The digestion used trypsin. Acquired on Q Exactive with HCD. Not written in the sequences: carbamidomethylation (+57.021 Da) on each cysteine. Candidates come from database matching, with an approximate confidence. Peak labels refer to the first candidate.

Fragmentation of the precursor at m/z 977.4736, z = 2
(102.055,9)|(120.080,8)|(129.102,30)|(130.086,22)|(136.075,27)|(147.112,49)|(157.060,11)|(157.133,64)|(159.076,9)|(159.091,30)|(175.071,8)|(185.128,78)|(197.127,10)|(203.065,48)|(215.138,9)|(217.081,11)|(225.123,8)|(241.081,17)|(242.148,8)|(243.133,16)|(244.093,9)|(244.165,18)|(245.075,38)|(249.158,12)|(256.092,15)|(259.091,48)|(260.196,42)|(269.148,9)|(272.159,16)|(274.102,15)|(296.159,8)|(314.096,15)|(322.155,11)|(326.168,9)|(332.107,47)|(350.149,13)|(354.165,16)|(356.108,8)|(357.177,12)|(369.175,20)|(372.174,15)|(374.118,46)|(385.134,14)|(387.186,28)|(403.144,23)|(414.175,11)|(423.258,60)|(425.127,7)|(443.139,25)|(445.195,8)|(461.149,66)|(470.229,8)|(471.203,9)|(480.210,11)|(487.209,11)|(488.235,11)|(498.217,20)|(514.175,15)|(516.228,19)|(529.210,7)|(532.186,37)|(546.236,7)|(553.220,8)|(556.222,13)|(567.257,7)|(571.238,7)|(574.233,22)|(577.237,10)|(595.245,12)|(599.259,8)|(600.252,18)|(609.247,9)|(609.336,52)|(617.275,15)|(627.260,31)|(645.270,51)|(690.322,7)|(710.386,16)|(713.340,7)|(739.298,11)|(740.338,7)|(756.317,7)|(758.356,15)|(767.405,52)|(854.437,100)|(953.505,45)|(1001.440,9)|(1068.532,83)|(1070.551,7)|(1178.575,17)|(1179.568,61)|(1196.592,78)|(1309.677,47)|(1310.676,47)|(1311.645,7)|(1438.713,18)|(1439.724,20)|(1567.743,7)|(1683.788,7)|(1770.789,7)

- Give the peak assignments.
  imm. E (102.055), y_1-H2O (129.102), y_1-NH3 (130.086), imm. Y (136.075), y_1 (147.112), a_2 (157.133), int(AS) (159.076), imm. W (159.091), int(SD-CO) (175.071), b_2 (185.128), int(SD) (203.065), int(EI-CO) (215.138), int(DE-CO) (217.081), int(EI-H2O) (225.123), int(EE-H2O) (241.081), int(IQ) (242.148), int(EI) (243.133), int(QD) (244.093), a_3 (244.165), int(DE) (245.075), int(ASD-H2O) (256.092), int(EE) (259.091), y_2 (260.196), b_3 (272.159), int(ASD) (274.102), int(SDE-H2O) (314.096), int(WY-CO) (322.155), int(SDE) (332.107), int(WY) (350.149), int(EEI-H2O) (354.165), int(DEE-H2O) (356.108), int(IQD) (357.177), b_4-H2O (369.175), int(EEI) (372.174), int(DEE) (374.118), b_4 (387.186), int(ASDE) (403.144), y_3 (423.258), int(SDEE) (461.149), a_5 (488.235), b_5-H2O (498.217), b_5 (516.228), y_4 (609.336), a_6 (617.275), b_6-H2O (627.260), b_6 (645.270), y_5 (710.386), b_7-H2O (740.338), b_7 (758.356), y_6 (767.405), y_7 (854.437), y_8 (953.505), b_9 (1001.440), y_9 (1068.532), y_10-H2O (1178.575), y_10-NH3 (1179.568), y_10 (1196.592), y_11 (1309.677), y_11 isotope (1310.676), y_12 (1438.713), y_12 isotope (1439.724)

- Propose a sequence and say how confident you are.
  LASDEEIQDVSGTWYLK
Est. probability: 0.99
Alternative assignments: nothing close